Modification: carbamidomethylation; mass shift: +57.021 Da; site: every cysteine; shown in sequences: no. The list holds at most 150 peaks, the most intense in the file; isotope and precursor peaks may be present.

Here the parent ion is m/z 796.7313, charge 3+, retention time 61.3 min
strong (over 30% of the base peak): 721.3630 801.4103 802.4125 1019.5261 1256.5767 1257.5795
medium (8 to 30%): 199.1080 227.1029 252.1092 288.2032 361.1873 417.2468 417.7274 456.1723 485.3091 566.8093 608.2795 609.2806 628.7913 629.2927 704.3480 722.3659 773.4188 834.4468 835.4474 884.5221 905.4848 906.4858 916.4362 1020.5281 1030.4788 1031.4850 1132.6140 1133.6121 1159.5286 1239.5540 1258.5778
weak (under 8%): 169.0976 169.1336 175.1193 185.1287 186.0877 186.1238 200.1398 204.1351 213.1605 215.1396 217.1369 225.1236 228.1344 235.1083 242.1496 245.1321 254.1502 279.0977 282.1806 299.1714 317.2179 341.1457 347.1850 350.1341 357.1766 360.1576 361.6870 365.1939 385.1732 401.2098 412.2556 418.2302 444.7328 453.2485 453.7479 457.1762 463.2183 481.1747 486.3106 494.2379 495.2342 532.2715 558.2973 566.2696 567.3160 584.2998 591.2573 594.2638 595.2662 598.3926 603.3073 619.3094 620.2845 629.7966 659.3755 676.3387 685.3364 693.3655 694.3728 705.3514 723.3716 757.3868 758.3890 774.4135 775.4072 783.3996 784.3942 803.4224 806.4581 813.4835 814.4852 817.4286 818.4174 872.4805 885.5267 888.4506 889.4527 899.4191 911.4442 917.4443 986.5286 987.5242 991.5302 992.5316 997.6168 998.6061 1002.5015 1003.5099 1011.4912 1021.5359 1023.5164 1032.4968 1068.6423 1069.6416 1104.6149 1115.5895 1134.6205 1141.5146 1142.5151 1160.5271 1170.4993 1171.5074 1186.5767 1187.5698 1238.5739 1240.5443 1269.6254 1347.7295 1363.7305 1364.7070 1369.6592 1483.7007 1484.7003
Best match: HNLENLLANLPENDPTADELR, secure, 99%
Modified residues: none
Chemical formula: C101H162N30O37
Cleavages seen: 18 of 20
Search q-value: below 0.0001
Measured neutral mass: 2387.172 Da
Residues whose order the peaks leave open: H1-N2, P15-T16
Fragment annotation: y1 = 175.1193, y2 = 288.2032, y3 = 417.2468, y4 = 532.2715, y5 = 603.3073, y7 = 801.4103, y7^2 = 401.2098, y8 = 916.4362, y9 = 1030.4788, y10 = 1159.5286, y11 = 1256.5767, y11^2 = 628.7913, y12 = 1369.6592, y12^2 = 685.3364, y13 = 1483.7007, b2 = 252.1092, b3 = 365.1939, b4 = 494.2379, b5 = 608.2795, b6 = 721.3630, b6^2 = 361.1873, b7 = 834.4468, b7^2 = 417.7274, b8 = 905.4848, b8^2 = 453.2485, b9 = 1019.5261, b10 = 1132.6140, b10^2 = 566.8093, y7-H2O = 783.3996, y8-NH3 = 899.4191, y10-H2O = 1141.5146, y11-H2O = 1238.5739, y11-NH3 = 1239.5540, y11-NH3^2 = 620.2845, b3-H2O = 347.1850, b5-NH3 = 591.2573, b7-NH3 = 817.4286, b8-NH3 = 888.4506, b8-NH3^2 = 444.7328, b9-NH3 = 1002.5015, b10-NH3 = 1115.5895, b10-NH3^2 = 558.2973, a6 = 693.3655, a7 = 806.4581, a9 = 991.5302, a10 = 1104.6149, internal LA = 185.1287, internal AN = 186.0877, internal PT = 199.1080, internal NL-CO = 200.1398, internal PE = 227.1029, internal NL = 228.1344, internal LAN = 299.1714, internal PEN = 341.1457, internal NLE = 357.1766, internal DPTA = 385.1732, internal NLLA = 412.2556, internal PEND = 456.1723, b6^2+i = 361.6870, b7^2+i = 418.2302, b8^2+i = 453.7479, internal PEND+i = 457.1762, b10^2+i = 567.3160, b5+i = 609.2806, y11^2+i = 629.2927, y11^2+2i = 629.7966, a6+i = 694.3728, b6+i = 722.3659, b6+2i = 723.3716, y7+i = 802.4125, y7+2i = 803.4224, b7+i = 835.4474, b8-NH3+i = 889.4527, b8+i = 906.4858, y8+i = 917.4443, a9+i = 992.5316, b9-NH3+i = 1003.5099, b9+i = 1020.5281, b9+2i = 1021.5359, y9+i = 1031.4850, y9+2i = 1032.4968, b10+i = 1133.6121, b10+2i = 1134.6205, y10-H2O+i = 1142.5151, y10+i = 1160.5271, y11+i = 1257.5795, y11+2i = 1258.5778, y13+i = 1484.7003
Apparently also in the isolation window: LQESEVHSIYTLNVNGQEVVK/3 at m/z 796.08, with b2 = 242.1496, y6 = 659.3755, y7 = 773.4188, y8 = 872.4805, y9 = 986.5286, b9 = 1023.5164, b10 = 1186.5767, y12 = 1363.7305

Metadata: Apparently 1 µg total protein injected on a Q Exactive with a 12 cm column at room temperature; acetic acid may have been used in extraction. Proteins were proteolysed with trypsin. Frag. method: HCD.